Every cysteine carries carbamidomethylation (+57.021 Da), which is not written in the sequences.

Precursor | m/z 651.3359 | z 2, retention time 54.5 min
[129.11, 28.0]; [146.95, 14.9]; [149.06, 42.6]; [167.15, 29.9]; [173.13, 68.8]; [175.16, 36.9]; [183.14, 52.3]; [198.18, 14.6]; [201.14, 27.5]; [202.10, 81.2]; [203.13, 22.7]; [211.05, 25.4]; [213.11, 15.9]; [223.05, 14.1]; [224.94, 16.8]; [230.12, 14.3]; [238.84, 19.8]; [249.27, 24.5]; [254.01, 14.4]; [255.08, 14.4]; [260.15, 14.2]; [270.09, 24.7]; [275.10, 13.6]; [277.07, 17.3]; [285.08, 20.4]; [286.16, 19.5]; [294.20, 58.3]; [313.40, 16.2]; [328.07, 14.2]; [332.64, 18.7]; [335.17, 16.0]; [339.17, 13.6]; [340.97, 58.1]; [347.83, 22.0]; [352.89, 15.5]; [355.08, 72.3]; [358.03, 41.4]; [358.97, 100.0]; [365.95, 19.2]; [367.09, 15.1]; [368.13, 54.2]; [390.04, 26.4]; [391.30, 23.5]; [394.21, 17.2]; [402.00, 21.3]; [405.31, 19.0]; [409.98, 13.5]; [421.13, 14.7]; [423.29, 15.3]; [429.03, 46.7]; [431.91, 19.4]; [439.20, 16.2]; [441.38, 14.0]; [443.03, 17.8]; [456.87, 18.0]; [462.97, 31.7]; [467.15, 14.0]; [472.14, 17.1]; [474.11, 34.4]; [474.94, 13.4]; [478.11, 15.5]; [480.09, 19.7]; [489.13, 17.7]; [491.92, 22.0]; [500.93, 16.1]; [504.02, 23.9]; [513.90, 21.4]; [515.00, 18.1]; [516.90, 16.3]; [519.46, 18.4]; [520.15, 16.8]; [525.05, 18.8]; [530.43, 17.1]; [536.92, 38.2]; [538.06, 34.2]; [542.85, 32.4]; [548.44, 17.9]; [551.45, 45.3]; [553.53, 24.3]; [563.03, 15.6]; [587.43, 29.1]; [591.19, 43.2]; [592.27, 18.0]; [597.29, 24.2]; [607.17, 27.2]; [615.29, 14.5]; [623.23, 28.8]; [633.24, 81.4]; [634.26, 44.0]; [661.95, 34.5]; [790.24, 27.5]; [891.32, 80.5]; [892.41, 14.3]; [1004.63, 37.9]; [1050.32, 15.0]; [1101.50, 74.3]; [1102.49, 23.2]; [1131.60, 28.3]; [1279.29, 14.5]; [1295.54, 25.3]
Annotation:
173.13 a2
175.16 y1
183.14 b2-18
201.14 b2
270.09 a3
335.17 y2
462.97 y3
551.45 y9(2+)
591.19 y4
592.27 y4 iso1
623.23 b6-17
661.95 y5
790.24 y6
891.32 y7
892.41 y7 iso1
1004.63 y8
1101.50 y9
1102.49 y9 iso1
Putative IDs:
#1 SIPLTQAQQCR - 99%
Precursor mass error: +1.1 ppm
Bond coverage: 9 of 10
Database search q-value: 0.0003
Measured neutral mass: 1300.657 Da
Order taken from the database: S1-I2

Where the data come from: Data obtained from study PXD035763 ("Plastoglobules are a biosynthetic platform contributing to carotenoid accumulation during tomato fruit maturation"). The sample was obtained from Solanum lycopersicum. Peptides were produced with trypsin as the protease. Analysis was carried out on Orbitrap Exploris 480. The fragment scans are low resolution (about ±0.5 m/z).